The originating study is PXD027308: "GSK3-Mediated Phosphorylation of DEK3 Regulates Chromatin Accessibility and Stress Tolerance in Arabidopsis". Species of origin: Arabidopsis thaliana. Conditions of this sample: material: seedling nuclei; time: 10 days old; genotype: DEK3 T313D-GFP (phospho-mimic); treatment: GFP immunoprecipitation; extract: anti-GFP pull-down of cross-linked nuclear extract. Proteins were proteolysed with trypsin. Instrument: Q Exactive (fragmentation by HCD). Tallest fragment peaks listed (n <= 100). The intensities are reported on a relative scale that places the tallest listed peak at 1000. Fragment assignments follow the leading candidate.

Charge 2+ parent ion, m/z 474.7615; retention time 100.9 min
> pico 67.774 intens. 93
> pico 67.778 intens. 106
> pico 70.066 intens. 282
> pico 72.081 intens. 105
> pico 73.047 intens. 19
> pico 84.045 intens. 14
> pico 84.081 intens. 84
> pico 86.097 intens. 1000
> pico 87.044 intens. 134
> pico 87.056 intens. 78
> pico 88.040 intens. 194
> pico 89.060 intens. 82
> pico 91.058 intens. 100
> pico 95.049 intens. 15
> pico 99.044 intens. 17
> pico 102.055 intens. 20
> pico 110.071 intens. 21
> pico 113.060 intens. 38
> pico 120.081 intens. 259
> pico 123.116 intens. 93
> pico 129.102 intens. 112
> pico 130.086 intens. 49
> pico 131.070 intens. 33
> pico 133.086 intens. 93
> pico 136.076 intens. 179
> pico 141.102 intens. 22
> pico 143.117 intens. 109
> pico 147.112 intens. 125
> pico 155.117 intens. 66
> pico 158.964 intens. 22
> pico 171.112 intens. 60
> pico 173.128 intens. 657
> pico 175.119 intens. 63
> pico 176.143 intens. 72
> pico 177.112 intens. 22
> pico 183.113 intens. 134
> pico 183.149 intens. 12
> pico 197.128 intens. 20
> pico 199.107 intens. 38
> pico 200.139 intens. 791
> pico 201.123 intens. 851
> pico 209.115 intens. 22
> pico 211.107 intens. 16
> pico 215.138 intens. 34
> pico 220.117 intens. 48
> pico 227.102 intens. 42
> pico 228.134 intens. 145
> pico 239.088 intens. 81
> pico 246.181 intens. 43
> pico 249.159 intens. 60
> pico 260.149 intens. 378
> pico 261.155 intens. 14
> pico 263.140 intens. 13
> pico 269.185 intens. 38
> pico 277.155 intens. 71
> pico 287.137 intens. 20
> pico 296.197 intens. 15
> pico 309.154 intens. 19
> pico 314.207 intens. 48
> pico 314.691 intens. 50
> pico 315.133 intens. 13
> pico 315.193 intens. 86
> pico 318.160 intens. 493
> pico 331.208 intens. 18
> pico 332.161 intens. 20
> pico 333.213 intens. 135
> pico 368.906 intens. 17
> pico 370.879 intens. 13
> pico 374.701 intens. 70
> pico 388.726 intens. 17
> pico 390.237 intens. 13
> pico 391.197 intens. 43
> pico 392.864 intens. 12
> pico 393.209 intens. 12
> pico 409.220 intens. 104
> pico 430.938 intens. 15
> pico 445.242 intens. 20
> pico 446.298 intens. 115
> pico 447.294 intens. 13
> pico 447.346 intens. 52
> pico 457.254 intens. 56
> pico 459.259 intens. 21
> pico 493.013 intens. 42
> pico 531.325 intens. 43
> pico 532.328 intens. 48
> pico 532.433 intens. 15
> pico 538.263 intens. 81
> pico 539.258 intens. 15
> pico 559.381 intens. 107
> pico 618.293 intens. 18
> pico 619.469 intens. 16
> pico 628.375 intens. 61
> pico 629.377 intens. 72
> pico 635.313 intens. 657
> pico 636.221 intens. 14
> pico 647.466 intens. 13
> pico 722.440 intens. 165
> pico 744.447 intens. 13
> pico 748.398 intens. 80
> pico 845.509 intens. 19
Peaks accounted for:
y_1 175.119
y_3 409.220
y_4 538.263
y_5 635.313
y_5^2 318.160
y_6 748.398
y_6^2 374.701
b_2 201.123
b_3 314.207
y_5-NH3 618.293
y_5-H2O^2 309.154
b_2-H2O 183.113
b_3-H2O 296.197
a_2 173.128
PE-CO internal 199.107
PE internal 227.102
imm P 70.066
imm E-H2O 84.045
imm L/I 86.097
imm E 102.055
imm F 120.081
Candidate peptides:
1. SLLPESFR [very likely, 90%]
PTMs: none
Elemental formula: C43H69N11O13
Calculated mass: 947.5076 Da
Precursor error: +0.9 ppm
Explained intensity: 48%
Cleavages seen: 5 of 7
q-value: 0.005